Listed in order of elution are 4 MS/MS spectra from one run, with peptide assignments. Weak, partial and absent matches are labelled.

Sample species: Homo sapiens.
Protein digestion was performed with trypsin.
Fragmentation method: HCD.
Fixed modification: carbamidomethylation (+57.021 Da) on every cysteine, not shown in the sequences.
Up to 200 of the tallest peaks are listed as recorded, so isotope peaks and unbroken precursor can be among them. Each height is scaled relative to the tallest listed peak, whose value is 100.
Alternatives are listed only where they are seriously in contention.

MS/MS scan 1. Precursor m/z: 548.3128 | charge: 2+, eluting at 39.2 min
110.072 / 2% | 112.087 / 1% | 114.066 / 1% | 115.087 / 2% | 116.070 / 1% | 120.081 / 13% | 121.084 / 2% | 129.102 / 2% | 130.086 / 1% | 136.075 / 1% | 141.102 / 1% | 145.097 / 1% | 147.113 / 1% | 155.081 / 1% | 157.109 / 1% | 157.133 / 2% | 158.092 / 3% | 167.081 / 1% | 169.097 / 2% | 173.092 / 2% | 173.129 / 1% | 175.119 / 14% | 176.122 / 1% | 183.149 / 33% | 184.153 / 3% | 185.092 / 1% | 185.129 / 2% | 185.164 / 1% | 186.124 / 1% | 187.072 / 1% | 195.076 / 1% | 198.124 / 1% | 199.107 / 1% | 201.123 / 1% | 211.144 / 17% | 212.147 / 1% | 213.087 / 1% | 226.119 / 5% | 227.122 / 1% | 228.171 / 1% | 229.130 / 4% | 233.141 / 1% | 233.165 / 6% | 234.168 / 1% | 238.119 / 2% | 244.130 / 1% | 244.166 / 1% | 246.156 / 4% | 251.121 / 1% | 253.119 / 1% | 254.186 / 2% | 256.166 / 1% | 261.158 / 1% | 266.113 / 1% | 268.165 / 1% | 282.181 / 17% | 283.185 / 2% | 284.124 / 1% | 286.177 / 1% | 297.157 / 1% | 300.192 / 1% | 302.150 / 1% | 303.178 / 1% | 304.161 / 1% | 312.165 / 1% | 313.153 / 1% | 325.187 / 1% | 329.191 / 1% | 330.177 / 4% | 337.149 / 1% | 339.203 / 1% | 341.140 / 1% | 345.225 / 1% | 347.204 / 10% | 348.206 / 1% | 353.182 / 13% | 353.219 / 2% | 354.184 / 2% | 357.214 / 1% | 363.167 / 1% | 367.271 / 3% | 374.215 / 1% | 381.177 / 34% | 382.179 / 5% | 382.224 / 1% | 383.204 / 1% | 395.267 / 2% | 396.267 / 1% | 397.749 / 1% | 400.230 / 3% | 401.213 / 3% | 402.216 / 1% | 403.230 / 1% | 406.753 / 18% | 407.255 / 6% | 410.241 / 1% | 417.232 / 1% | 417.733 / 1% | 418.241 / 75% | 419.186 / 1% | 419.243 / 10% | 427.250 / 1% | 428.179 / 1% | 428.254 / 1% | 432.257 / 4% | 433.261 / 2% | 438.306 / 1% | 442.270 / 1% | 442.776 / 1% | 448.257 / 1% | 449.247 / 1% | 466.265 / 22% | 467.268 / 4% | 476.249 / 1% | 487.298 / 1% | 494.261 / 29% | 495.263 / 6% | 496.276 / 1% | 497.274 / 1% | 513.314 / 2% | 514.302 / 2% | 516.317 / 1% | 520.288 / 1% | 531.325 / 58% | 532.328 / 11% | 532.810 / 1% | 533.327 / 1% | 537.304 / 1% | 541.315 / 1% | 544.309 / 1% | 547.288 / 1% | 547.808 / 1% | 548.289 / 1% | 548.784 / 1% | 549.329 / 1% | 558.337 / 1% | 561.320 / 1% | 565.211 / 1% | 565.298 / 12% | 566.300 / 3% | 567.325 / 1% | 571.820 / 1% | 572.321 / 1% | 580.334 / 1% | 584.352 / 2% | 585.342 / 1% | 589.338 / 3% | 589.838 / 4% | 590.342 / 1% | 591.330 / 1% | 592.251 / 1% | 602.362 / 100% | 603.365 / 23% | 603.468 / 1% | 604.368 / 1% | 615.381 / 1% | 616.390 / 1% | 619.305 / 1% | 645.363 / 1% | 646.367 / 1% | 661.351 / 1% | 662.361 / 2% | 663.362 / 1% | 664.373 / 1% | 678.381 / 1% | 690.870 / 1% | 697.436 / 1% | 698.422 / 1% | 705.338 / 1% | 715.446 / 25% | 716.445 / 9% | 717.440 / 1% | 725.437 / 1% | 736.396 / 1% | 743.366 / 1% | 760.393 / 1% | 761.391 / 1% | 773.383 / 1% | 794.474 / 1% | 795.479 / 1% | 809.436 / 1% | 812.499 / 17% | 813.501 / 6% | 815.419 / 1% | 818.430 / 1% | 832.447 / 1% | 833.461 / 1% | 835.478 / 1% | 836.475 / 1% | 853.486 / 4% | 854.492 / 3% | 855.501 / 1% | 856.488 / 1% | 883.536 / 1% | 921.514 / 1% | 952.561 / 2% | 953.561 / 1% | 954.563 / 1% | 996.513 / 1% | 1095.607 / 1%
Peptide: [Gln->pyro-Glu]-QTAPLAIATAR
Reliability: 0.99
PTMs: cyclisation to pyroglutamate on the N-terminus
Matched intensity: 86%
Annotated peaks:
y1 +R	175.119
y2 +A	246.156
y3 +T	347.204
y4 +A	418.241
y5 +I	531.325
y6 +A	602.362
y7 +L	715.446
y8 +P	812.499
y8^2	406.753
y9 +A	883.536
y9^2	442.270
b2 +[Gln->pyro-Glu]-QT	213.087
b3 +A	284.124
b4 +P	381.177
b5 +L	494.261
b6 +A	565.298
b7 +I	678.381
y1-H2O	157.109
y1-NH3	158.092
y2-NH3	229.130
y3-H2O	329.191
y3-NH3	330.177
y4-H2O	400.230
y4-NH3	401.213
y5-H2O	513.314
y5-NH3	514.302
y6-H2O	584.352
y7-H2O	697.436
y7-NH3	698.422
y8-NH3	795.479
y8-H2O^2	397.749
b2-H2O	195.076
b3-H2O	266.113
b4-H2O	363.167
b5-H2O	476.249
b7-NH3	661.351
a2	185.092
a4	353.182
a5	466.265
a6	537.304
int AP-CO	141.102
int TA-CO	145.097
int TA-H2O	155.081
int LA-CO	157.133
int AP	169.097
int TA	173.092
int PL-CO	183.149
int LA	185.129
int PL	211.144
int ATA-H2O	226.119
int ATA	244.130
int AIA	256.166
int IAT-H2O	268.165
int APL	282.181
int IAT	286.177
int APLA	353.219
int AIAT	357.214
int PLAI	395.267
R-NH3 immonium	112.087
y1 M+1	176.122
int PL-CO M+1	184.153
int PL M+1	212.147
int ATA-H2O M+1	227.122
int APL M+1	283.185
y3 M+1	348.206
a4 M+1	354.184
b4 M+1	382.179
int PLAI M+1	396.267
y4-NH3 M+1	402.216
y8^2 M+1	407.255
y4 M+1	419.243
y9^2 M+1	442.776
a5 M+1	467.268
b5 M+1	495.263
y5 M+1	532.328
y5 M+2	533.327
b6 M+1	566.300
y6 M+1	603.365
y6 M+2	604.368
y7 M+1	716.445
y8 M+1	813.501

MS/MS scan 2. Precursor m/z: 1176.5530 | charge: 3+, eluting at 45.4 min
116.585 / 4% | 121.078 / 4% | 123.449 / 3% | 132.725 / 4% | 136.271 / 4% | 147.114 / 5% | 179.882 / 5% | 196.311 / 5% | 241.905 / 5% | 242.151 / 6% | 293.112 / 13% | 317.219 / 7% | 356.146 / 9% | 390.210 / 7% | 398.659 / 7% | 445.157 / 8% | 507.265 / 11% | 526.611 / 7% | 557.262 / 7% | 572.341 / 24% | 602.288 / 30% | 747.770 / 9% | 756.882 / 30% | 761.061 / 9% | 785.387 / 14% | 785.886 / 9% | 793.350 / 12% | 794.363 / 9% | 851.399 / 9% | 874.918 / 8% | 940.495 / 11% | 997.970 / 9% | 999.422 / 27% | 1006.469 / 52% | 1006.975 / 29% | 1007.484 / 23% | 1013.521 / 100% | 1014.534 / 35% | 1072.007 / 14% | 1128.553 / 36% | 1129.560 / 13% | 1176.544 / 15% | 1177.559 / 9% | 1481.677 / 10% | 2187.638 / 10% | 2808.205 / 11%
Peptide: EVDPSTGELQSLQMPESEGPSSLDPSQEGPTGLK via the M+1 peak
Reliability: 0.90
PTMs: none
Matched intensity: 57%
Annotated peaks:
y1 +K	147.114
y3 +GL	317.219
y6 +GPT	572.341
y10	1013.521
y10^2	507.265
y11 +D	1128.553
y15^2	756.882
y16^2 +G	785.387
y20^2	1006.469
y21^2 +M	1072.007
y20-NH3^2	997.970
b27-H2O	2808.205
int LQ	242.151
y16^2 M+1	785.886
y20^2 M+1	1006.975
y20^2 M+2	1007.484
y11 M+1	1129.560

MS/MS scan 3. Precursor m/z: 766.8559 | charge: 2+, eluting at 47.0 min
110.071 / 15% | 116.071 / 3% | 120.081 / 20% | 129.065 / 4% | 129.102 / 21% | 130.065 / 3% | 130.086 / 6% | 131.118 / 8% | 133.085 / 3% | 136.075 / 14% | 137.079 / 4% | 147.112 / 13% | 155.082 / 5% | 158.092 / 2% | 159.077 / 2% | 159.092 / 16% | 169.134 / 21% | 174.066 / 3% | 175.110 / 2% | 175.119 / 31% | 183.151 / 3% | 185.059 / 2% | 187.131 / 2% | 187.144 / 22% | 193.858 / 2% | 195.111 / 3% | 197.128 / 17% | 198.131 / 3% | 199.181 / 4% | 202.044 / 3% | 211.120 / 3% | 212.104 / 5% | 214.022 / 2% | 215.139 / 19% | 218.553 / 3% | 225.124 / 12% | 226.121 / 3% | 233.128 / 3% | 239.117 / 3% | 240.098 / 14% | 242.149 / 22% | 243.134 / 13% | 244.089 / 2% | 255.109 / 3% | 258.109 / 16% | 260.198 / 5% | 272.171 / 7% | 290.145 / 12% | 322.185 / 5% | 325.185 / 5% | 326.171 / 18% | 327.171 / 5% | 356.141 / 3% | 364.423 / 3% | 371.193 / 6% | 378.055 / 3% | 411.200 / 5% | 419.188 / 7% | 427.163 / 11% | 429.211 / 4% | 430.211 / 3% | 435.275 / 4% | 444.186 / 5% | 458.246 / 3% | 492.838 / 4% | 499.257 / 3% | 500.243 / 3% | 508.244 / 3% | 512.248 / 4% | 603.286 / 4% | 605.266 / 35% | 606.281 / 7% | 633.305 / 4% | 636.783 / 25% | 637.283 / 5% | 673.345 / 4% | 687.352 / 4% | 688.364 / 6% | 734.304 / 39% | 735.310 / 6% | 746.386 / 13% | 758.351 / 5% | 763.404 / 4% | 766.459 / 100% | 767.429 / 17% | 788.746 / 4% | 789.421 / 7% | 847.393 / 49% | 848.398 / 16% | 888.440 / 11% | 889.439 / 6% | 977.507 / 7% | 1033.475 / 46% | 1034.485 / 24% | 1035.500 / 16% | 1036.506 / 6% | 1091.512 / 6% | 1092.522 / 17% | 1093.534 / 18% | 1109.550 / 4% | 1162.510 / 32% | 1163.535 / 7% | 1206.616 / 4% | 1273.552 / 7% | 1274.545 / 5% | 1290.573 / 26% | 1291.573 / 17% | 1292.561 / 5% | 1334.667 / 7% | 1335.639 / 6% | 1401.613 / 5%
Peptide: LQ[Deamidated]QEWLEWEDR
Reliability: 0.80
Close rivals: LQQEWLEWEDR via the M+1 peak, probability 0.10; LQQ[Deamidated]EWLEWEDR, probability 0.05
Annotated peaks, assuming the first:
y1 +R	175.119
y2 +D	290.145
y3 +E	419.188
y4 +W	605.266
y5 +E	734.304
y6 +L	847.393
y7 +W	1033.475
y8 +E	1162.510
y9 +Q	1290.573
b2 +LQ[Deamidated]	243.134
b3 +Q	371.193
y1-NH3	158.092
y9-NH3	1273.552
y9-H2O^2	636.783
y10-H2O	1401.613
b2-H2O	225.124
a2	215.139
int Q[Deamidated]Q	258.109
int EWL-H2O	411.200
int EWL	429.211
int QEW	444.186
W immonium	159.092
y9-H2O^2 M+1	637.283
y5 M+1	735.310
y6 M+1	848.398
y7 M+1	1034.485
y9-NH3 M+1	1274.545
y9 M+1	1291.573

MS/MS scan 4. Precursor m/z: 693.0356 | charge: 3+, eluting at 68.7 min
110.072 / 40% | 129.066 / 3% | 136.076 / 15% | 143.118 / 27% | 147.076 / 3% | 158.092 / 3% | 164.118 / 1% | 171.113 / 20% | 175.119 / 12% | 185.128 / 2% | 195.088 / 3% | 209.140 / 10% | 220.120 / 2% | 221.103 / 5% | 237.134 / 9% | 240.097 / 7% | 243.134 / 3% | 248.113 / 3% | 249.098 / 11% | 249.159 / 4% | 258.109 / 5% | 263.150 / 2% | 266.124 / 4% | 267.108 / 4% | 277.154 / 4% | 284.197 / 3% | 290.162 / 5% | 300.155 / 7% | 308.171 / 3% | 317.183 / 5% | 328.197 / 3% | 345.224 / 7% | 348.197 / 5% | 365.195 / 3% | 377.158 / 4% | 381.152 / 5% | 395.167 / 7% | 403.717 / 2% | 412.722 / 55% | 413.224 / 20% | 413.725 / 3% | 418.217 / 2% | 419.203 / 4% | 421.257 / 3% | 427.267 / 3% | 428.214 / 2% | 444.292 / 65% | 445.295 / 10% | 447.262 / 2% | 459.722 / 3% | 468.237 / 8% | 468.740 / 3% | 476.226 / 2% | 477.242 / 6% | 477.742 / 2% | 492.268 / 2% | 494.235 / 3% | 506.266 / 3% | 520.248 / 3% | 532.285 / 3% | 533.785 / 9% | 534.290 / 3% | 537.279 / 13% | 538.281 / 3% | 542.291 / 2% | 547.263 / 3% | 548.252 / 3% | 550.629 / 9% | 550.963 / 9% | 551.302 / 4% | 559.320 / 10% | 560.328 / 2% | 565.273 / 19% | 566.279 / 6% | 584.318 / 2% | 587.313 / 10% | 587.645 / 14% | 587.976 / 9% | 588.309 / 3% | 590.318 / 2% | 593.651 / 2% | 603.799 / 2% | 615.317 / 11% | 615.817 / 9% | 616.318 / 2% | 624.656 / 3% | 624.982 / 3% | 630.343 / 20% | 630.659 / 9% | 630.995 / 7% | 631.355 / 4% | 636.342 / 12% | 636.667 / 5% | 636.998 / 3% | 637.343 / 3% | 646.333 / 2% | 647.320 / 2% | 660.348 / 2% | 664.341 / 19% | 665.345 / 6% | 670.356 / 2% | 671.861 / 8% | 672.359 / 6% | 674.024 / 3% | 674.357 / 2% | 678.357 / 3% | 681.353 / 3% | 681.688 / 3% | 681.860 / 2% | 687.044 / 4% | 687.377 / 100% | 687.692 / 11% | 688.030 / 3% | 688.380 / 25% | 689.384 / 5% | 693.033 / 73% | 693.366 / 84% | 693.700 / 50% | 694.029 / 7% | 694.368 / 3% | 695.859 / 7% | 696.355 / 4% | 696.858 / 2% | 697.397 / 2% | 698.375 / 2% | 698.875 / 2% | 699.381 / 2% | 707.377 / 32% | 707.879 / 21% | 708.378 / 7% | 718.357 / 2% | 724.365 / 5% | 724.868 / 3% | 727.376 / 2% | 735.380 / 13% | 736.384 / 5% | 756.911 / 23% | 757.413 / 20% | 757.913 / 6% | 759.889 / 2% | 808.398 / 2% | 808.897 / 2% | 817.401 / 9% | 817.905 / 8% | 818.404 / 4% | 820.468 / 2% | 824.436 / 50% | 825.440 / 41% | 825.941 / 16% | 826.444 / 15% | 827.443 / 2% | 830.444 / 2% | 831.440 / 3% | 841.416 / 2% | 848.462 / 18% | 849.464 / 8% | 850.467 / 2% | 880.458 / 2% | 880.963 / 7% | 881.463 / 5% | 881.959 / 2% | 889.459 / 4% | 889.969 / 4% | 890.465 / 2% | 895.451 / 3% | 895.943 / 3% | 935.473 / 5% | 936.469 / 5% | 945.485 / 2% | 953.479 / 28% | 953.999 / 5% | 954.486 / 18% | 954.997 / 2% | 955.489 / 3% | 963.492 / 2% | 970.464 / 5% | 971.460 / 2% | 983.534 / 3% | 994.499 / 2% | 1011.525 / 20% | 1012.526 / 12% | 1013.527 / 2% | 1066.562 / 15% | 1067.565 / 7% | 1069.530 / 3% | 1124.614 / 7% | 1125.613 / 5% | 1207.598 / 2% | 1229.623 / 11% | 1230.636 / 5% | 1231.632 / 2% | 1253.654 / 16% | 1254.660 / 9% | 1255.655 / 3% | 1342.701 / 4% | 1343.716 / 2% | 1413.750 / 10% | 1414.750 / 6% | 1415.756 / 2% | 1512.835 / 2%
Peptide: GLEQHVALYLEHGADVGLR
Reliability: 0.99
PTMs: none
Matched intensity: 85%
Annotated peaks:
y1 +R	175.119
y3 +GL	345.224
y4 +V	444.292
y5 +D	559.320
y7 +GA	687.377
y8 +H	824.436
y8^2	412.722
y9 +E	953.479
y9^2	477.242
y10 +L	1066.562
y10^2	533.785
y11 +Y	1229.623
y11^2	615.317
y12 +L	1342.701
y12^2	671.861
y13 +A	1413.750
y13^2	707.377
y14^2 +V	756.911
y17^2 +EQH	953.999
y18^3 +L	674.024
b2 +GL	171.113
b3 +E	300.155
b4 +Q	428.214
b5 +H	565.273
b6 +V	664.341
b7 +A	735.380
b8 +L	848.462
b9 +Y	1011.525
b9^2	506.266
b10 +L	1124.614
b11 +E	1253.654
b12^2 +H	695.859
b13^2 +G	724.365
b14^2 +A	759.889
b15^2 +D	817.401
b17^2 +VG	895.451
y1-NH3	158.092
y3-NH3	328.197
y4-NH3	427.267
y5-NH3	542.291
y7-NH3	670.356
y8-H2O^2	403.717
y9-H2O	935.473
y9-H2O^2	468.237
y13-H2O^2	698.375
y16-H2O^2	880.458
y16-NH3^2	880.963
y17-NH3^2	945.485
b5-H2O	547.263
b5-NH3	548.252
b6-H2O	646.333
b6-NH3	647.320
b7-NH3	718.357
b8-H2O	830.444
b8-NH3	831.440
b9-NH3	994.499
b15-H2O^2	808.398
a2	143.118
a5	537.279
a6	636.342
a8	820.468
a9	983.534
precursor^3	693.033
int GA	129.066
int AL	185.128
int HG	195.088
int HV-CO	209.140
int HV	237.134
int EQ-H2O	240.097
int LE	243.134
int EH-H2O	249.098
int LY-CO	249.159
int EQ	258.109
int QH	266.124
int EH	267.108
int LY	277.154
int VAL	284.197
int HVA	308.171
int QHV	365.195
int EQH-H2O	377.158
int HGAD	381.152
int EQH	395.167
int HVAL	421.257
int VALY	447.262
int EQHV	494.235
H immonium	110.072
Y immonium	136.076
y8^2 M+1	413.224
y8^2 M+2	413.725
y4 M+1	445.295
y9-H2O^2 M+1	468.740
y9^2 M+1	477.742
y10^2 M+1	534.290
a5 M+1	538.281
y5 M+1	560.328
b5 M+1	566.279
y11^2 M+1	615.817
y11^2 M+2	616.318
a6 M+1	637.343
b6 M+1	665.345
y12^2 M+1	672.359
y18^3 M+1	674.357
y7 M+1	688.380
y7 M+2	689.384
precursor^3 M+1	693.366
precursor^3 M+2	693.700
precursor^3 M+3	694.029
b12^2 M+1	696.355
b12^2 M+2	696.858
y13-H2O^2 M+1	698.875
y13-H2O^2 M+2	699.381
y13^2 M+1	707.879
y13^2 M+2	708.378
b13^2 M+1	724.868
b7 M+1	736.384
y14^2 M+1	757.413
y14^2 M+2	757.913
b15-H2O^2 M+1	808.897
b15^2 M+1	817.905
b15^2 M+2	818.404
y8 M+1	825.440
y8 M+2	826.444
y8 M+3	827.443
b8 M+1	849.464
b8 M+2	850.467
y16-NH3^2 M+1	881.463
y16-NH3^2 M+2	881.959
y9-H2O M+1	936.469
y9 M+1	954.486
y9 M+2	955.489
b9 M+1	1012.526
b9 M+2	1013.527
y10 M+1	1067.565
b10 M+1	1125.613
y11 M+1	1230.636
y11 M+2	1231.632
b11 M+1	1254.660
b11 M+2	1255.655
y12 M+1	1343.716
y13 M+1	1414.750
y13 M+2	1415.756